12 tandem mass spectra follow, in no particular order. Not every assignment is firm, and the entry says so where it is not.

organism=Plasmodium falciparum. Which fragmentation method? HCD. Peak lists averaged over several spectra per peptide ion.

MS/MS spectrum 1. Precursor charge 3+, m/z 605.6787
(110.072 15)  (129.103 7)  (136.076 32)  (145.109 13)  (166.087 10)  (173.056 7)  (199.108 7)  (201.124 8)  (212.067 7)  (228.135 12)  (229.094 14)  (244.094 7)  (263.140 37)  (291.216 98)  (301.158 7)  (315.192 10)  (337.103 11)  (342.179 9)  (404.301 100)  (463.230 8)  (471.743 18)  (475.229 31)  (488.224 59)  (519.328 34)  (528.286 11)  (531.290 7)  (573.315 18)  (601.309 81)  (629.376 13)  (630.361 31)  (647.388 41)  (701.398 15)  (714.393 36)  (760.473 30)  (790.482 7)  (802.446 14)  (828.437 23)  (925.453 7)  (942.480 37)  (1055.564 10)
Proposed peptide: (+144.10)-DNNIINNLIQDLK(+144.10)
Confidence: 99%
Not ruled out: none
Modified residues: an iTRAQ 4-plex tag on the N-terminus and an iTRAQ 4-plex tag on K13; Explained intensity: 73%; Order not fixed by the main ion series: D1-N3
Annotation: 145.109 = tag ion; 228.135 = NI internal; 229.094 = NN internal; 244.094 = QD internal; 291.216 = y1; 315.192 = y4-H2O++; 342.179 = NNI internal; 404.301 = y2; 488.224 = b3; 519.328 = y3; 573.315 = a4; 601.309 = b4; 629.376 = y4-H2O; 630.361 = y4-NH3; 647.388 = y4; 714.393 = b5; 760.473 = y5; 828.437 = b6; 925.453 = b7-NH3; 942.480 = b7; 1055.564 = b8

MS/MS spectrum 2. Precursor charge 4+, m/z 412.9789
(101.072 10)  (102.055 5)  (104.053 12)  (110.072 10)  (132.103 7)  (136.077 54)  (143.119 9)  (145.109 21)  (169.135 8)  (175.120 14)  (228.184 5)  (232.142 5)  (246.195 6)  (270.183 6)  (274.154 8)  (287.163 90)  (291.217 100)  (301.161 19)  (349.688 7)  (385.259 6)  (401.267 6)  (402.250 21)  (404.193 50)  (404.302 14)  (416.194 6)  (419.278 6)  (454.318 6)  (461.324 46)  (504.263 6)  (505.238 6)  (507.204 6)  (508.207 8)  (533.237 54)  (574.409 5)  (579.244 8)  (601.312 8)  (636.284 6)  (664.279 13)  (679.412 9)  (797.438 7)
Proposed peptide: (+144.10)-E(-18.01)FTPPVQAAYQK(+144.10)
Confidence: 90%
Not ruled out: none
Modified residues: an iTRAQ 4-plex tag on the N-terminus, cyclisation to pyroglutamate on E1 and an iTRAQ 4-plex tag on K12; Explained intensity: 47%; Order not fixed by the main ion series: E1-T3, P5-V6, Q7-Y10
Annotation: 101.072 = imm(Q); 136.077 = imm(Y); 145.109 = tag ion; 287.163 = y9++++; 291.217 = y1; 401.267 = y2-H2O; 402.250 = y2-NH3; 419.278 = y2; 504.263 = b3; 601.312 = b4; 797.438 = b6

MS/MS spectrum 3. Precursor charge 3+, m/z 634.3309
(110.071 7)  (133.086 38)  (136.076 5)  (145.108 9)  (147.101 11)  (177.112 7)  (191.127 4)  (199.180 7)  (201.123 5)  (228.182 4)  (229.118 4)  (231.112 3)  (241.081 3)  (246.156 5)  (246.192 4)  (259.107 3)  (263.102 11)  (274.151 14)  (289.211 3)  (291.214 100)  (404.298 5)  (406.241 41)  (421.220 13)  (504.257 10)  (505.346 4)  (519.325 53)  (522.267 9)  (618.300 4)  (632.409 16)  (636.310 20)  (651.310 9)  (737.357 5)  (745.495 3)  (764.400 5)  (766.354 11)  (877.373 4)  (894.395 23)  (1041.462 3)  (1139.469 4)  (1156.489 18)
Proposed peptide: (+144.10)-EFTNEEFDLIIDK(+144.10)
Confidence: 99%
Not ruled out: none
Modified residues: an iTRAQ 4-plex tag on the N-terminus and an iTRAQ 4-plex tag on K13; Explained intensity: 73%; Order not fixed by the main ion series: none
Annotation: 145.108 = tag ion; 201.123 = DL-CO internal; 229.118 = DL internal; 246.156 = a1; 263.102 = FD internal; 274.151 = b1; 291.214 = y1; 406.241 = y2; 421.220 = b2; 504.257 = b3-H2O; 519.325 = y3; 522.267 = b3; 618.300 = b4-H2O; 632.409 = y4; 636.310 = b4; 745.495 = y5; 877.373 = b6-NH3; 894.395 = b6; 1041.462 = b7; 1139.469 = b8-NH3; 1156.489 = b8

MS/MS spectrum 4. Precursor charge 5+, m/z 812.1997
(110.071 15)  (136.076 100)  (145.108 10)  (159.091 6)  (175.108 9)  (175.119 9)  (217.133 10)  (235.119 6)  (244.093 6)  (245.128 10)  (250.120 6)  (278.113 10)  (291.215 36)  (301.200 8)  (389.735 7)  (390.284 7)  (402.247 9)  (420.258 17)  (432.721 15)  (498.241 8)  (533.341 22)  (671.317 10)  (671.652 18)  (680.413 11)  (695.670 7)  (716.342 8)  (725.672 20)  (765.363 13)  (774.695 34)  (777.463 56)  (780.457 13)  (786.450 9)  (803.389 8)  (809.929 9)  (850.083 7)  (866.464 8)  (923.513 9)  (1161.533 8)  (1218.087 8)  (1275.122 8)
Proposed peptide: (+144.10)-EIPNHEMFPHLPHQC(+57.02)YFLLYYNYEPFLEK(+144.10)
Confidence: 90%
Not ruled out: none
Modified residues: an iTRAQ 4-plex tag on the N-terminus, carbamidomethylation on C15 and an iTRAQ 4-plex tag on K29; Explained intensity: 76%; Order not fixed by the main ion series: E1-E6, F8-C15, Y20-E24
Annotation: 110.071 = imm(H); 136.076 = imm(Y); 145.108 = tag ion; 217.133 = FP-CO internal; 235.119 = PH internal; 245.128 = FP internal; 250.120 = YN-CO internal; 278.113 = YN internal; 291.215 = y1; 402.247 = y2-H2O; 420.258 = y2; 432.721 = b6++; 498.241 = b7++; 533.341 = y3; 671.317 = b15+++; 671.652 = b15+++ M+1; 680.413 = y4; 725.672 = b16+++; 774.695 = b17+++; 777.463 = y5; 850.083 = b19+++; 1161.533 = b17++; 1218.087 = b18++

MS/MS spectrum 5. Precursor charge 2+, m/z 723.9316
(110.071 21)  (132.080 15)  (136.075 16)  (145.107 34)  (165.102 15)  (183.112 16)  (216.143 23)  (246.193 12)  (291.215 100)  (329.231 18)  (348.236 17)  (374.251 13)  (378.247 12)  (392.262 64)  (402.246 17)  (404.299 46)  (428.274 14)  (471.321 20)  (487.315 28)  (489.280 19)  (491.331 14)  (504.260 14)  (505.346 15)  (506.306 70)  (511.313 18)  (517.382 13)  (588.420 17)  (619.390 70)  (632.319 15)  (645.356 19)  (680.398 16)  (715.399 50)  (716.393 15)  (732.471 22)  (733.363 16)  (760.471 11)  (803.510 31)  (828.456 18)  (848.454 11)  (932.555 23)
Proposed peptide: (+144.10)-ALWEALLNTK(+144.10)
Confidence: 99%
Not ruled out: none
Modified residues: an iTRAQ 4-plex tag on the N-terminus and an iTRAQ 4-plex tag on K10; Explained intensity: 58%; Order not fixed by the main ion series: none
Annotation: 145.107 = tag ion; 216.143 = b1; 291.215 = y1; 329.231 = b2; 374.251 = y2-H2O; 392.262 = y2; 487.315 = a3; 489.280 = y3-NH3; 506.306 = y3; 619.390 = y4; 715.399 = b5; 716.393 = b5 M+1; 732.471 = y5; 803.510 = y6; 932.555 = y7

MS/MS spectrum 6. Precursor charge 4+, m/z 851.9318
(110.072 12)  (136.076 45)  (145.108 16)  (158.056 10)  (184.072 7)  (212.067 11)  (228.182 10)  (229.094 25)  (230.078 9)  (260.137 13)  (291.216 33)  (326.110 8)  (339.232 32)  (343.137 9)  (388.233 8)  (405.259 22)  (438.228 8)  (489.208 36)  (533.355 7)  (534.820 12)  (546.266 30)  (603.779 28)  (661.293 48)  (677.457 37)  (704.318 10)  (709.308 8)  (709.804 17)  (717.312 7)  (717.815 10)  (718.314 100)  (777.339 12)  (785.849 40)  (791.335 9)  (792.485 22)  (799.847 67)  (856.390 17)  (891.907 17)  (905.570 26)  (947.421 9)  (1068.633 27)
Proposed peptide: (+144.10)-DNDNK(+144.10)TDDDNYIAVNNNLYLDK(+144.10)NK(+144.10)
Confidence: 99%
Not ruled out: none
Modified residues: an iTRAQ 4-plex tag on the N-terminus, an iTRAQ 4-plex tag on K5, an iTRAQ 4-plex tag on K22 and an iTRAQ 4-plex tag on K24; Explained intensity: 82%; Order not fixed by the main ion series: N2-D3, N4-K5, T6-D7, V14-L18
Annotation: 136.076 = imm(Y); 145.108 = tag ion; 229.094 = NN internal; 230.078 = ND internal; 260.137 = b1; 291.216 = y1; 339.232 = y3++; 343.137 = NNN internal; 388.233 = y2-NH3; 405.259 = y2; 438.228 = b5++; 489.208 = b3; 534.820 = y6++; 546.266 = b7++; 603.779 = b8++; 661.293 = b9++; 677.457 = y3; 709.308 = b10-H2O++; 709.804 = b10-NH3++; 718.314 = b10++; 791.335 = b11-NH3++; 792.485 = y4; 799.847 = b11++; 856.390 = b12++; 891.907 = b13++; 905.570 = y5; 1068.633 = y6

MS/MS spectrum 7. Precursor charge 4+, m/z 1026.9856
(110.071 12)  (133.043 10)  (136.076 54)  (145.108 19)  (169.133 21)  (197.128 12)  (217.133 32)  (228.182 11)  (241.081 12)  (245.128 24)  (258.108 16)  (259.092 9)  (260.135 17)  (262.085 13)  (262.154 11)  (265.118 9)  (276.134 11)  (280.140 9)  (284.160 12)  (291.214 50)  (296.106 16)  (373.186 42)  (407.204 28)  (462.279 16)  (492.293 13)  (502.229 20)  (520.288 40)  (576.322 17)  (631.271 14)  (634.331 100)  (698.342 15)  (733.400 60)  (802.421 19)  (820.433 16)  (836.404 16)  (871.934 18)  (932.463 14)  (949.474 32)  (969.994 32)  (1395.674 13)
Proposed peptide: (+144.10)-DFLNVSEPFQEEYTC(+57.02)YPVSFIGK(+144.10)DDMENGNK(+144.10)
Confidence: 90%
Not ruled out: none
Modified residues: an iTRAQ 4-plex tag on the N-terminus, carbamidomethylation on C15, an iTRAQ 4-plex tag on K23 and an iTRAQ 4-plex tag on K31; Explained intensity: 92%; Order not fixed by the main ion series: P8-Y16, P17-V18, S19-I21, G22-D25, M26-E27, G29-N30
Annotation: 133.043 = imm(C(cam)); 136.076 = imm(Y); 145.108 = tag ion; 169.133 = PV-CO internal; 197.128 = PV internal; 217.133 = PF-CO internal; 241.081 = EE-H2O internal; 245.128 = PF internal; 258.108 = QE internal; 259.092 = EE internal; 260.135 = b1; 262.085 = TC(+57.02) internal; 265.118 = YT internal; 276.134 = FQ internal; 284.160 = PVS internal; 291.214 = y1; 373.186 = PFQ internal; 407.204 = b2; 462.279 = y3; 492.293 = a3; 502.229 = EPFQ internal; 520.288 = b3; 576.322 = y4; 631.271 = PFQEE internal; 634.331 = b4; 698.342 = y10++; 733.400 = b5; 802.421 = b6-H2O; 820.433 = b6; 836.404 = y6; 871.934 = y13++; 949.474 = b7; 969.994 = y15++; 1395.674 = y10

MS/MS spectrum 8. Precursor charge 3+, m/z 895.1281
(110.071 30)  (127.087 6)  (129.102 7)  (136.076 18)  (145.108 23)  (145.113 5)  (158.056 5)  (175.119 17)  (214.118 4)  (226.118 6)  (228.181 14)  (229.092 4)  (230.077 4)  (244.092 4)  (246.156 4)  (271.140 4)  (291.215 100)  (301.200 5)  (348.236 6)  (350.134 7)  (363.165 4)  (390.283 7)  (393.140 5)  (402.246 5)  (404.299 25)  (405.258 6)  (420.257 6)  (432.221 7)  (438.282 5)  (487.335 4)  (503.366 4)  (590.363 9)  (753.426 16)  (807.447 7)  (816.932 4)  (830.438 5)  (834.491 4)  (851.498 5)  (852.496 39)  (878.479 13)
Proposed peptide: (+144.10)-ENINK(+144.10)NDEK(+144.10)DYFASYEK(+144.10)
Confidence: 60%
Not ruled out: none
Annotation: 136.076 = imm(Y); 145.108 = tag ion; 246.156 = a1; 291.215 = y1; 402.246 = y2-H2O; 420.257 = y2; 816.932 = b10++

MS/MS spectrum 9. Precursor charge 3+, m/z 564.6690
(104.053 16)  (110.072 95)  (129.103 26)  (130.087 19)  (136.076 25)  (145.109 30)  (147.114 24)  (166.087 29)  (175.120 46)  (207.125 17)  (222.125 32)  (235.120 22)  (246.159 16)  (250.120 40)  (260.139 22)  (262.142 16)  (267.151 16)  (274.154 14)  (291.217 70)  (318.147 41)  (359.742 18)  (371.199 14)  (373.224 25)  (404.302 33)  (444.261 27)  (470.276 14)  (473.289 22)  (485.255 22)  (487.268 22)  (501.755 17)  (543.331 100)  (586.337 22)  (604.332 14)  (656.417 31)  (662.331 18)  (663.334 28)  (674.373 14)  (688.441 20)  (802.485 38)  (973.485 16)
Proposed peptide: (+144.10)-DLLGLPHNTSLVIR
Confidence: 99%
Not ruled out: none
Modified residues: an iTRAQ 4-plex tag on the N-terminus; Explained intensity: 37%; Order not fixed by the main ion series: L3-G4, T9-I13
Annotation: 110.072 = imm(H); 145.109 = tag ion; 175.120 = y1; 260.139 = b1; 373.224 = b2; 470.276 = y8++; 543.331 = b4; 656.417 = b5; 688.441 = y6; 802.485 = y7

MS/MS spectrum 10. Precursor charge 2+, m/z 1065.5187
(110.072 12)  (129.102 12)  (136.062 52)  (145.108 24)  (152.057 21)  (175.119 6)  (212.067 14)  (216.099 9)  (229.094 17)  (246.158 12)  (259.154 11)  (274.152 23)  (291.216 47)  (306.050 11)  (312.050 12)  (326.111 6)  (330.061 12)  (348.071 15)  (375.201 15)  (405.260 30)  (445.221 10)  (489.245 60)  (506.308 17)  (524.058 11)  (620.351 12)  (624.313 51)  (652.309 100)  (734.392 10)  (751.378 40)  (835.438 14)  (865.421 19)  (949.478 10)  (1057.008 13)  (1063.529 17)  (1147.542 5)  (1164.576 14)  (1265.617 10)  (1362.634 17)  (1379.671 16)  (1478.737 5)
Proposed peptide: (+144.10)-ETNYVNTTNNTNNTNK(+144.10)
Confidence: 99%
Not ruled out: none
Modified residues: an iTRAQ 4-plex tag on the N-terminus and an iTRAQ 4-plex tag on K16; Explained intensity: 75%; Order not fixed by the main ion series: none
Annotation: 145.108 = tag ion; 216.099 = TN internal; 229.094 = NN internal; 246.158 = a1; 274.152 = b1; 291.216 = y1; 375.201 = b2; 405.260 = y2; 489.245 = b3; 506.308 = y3; 620.351 = y4; 624.313 = y10-H2O++; 652.309 = b4; 734.392 = y5; 751.378 = b5; 835.438 = y6; 865.421 = b6; 949.478 = y7; 1057.008 = prec-NH3++; 1063.529 = y8; 1147.542 = y9-NH3; 1164.576 = y9; 1265.617 = y10; 1362.634 = y11-NH3; 1379.671 = y11; 1478.737 = y12

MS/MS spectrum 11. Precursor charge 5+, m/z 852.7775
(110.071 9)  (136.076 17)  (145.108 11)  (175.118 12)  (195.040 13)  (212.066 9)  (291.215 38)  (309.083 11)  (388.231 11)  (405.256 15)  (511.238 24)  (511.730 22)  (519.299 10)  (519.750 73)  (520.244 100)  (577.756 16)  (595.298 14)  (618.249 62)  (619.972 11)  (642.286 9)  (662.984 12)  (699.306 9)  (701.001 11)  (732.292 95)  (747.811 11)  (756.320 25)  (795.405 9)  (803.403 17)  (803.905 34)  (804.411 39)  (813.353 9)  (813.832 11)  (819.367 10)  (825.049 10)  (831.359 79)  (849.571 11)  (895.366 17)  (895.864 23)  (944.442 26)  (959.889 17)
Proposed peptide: (+144.10)-ENDDNVLFQHK(+144.10)DNENNQEYDNNEDHNNNNNRR
Confidence: 90%
Not ruled out: none
Modified residues: an iTRAQ 4-plex tag on the N-terminus and an iTRAQ 4-plex tag on K11; Explained intensity: 49%; Order not fixed by the main ion series: E1-D4, F8-N13, N16-D24, H25-R31
Annotation: 110.071 = imm(H); 136.076 = imm(Y); 145.108 = tag ion; 175.118 = y1; 388.231 = K(+144.10)D internal; 511.238 = y8-NH3++; 511.730 = y8-NH3++ M+1; 519.750 = y8++; 618.249 = b4; 619.972 = b13+++; 662.984 = b14+++; 701.001 = b15+++; 732.292 = b5; 831.359 = b6; 944.442 = b7

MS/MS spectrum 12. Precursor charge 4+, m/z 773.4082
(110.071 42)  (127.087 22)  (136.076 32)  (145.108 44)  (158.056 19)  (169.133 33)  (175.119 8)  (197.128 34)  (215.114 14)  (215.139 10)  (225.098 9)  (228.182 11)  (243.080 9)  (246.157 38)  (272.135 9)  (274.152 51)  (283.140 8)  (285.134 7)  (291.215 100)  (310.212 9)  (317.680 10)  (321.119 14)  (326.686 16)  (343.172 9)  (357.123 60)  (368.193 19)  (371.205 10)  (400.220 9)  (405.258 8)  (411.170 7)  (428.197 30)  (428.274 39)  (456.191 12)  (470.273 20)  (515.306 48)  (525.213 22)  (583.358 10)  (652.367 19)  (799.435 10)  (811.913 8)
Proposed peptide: (+144.10)-EPVLTSEDYGK(+144.10)DLVASEGLFHSHK(+144.10)
Confidence: 90%
Not ruled out: none
Modified residues: an iTRAQ 4-plex tag on the N-terminus, an iTRAQ 4-plex tag on K11 and an iTRAQ 4-plex tag on K24; Explained intensity: 68%; Order not fixed by the main ion series: T5-D12, L13-L19
Annotation: 110.071 = imm(H); 136.076 = imm(Y); 145.108 = tag ion; 169.133 = PV-CO internal; 197.128 = PV internal; 215.139 = LT internal; 225.098 = HS internal; 246.157 = a1; 274.152 = b1; 285.134 = FH internal; 291.215 = y1; 310.212 = PVL internal; 317.680 = y4-H2O++; 326.686 = y4++; 371.205 = b2; 400.220 = y5++; 428.274 = y2; 470.273 = b3; 515.306 = y3; 583.358 = b4; 652.367 = y4; 799.435 = y5; 811.913 = b12++